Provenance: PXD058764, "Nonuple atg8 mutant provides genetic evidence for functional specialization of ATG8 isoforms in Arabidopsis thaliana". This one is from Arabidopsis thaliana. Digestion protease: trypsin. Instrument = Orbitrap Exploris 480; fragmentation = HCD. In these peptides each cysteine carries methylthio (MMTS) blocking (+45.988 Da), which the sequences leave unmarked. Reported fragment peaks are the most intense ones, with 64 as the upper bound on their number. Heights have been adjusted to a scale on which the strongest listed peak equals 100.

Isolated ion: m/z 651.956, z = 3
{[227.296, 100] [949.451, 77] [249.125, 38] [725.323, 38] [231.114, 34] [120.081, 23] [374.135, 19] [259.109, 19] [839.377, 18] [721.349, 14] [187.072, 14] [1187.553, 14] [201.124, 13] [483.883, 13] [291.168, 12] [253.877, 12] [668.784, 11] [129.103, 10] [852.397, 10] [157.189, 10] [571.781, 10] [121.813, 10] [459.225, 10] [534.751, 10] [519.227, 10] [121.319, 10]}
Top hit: EFDILCTHPMFGPESGK
Conf.: 99%
Modifications: only the fixed ones; Molecular formula: C86H128N20O26S3; Share of listed intensity explained: 56%; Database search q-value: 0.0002; Residues the ladder does not order: E1-F2, D3-I4, T7-H8, F11-E14, S15-K17
Assigned peaks:
{[227.296, 100][none] [949.451, 77][y9] [249.125, 38][a2] [725.323, 38][y13(2+)] [231.114, 34][none] [120.081, 23][imm F] [374.135, 19][b3-18] [259.109, 19][b2-18] [839.377, 18][y15(2+)] [721.349, 14][y7] [187.072, 14][none] [1187.553, 14][y11] [201.124, 13][none] [483.883, 13][none] [291.168, 12][y3] [253.877, 12][none] [668.784, 11][y12(2+)] [129.103, 10][y1-18] [852.397, 10][y8] [157.189, 10][none] [571.781, 10][none] [121.813, 10][none] [459.225, 10][none] [534.751, 10][y10-18(2+)] [519.227, 10][none] [121.319, 10][none]}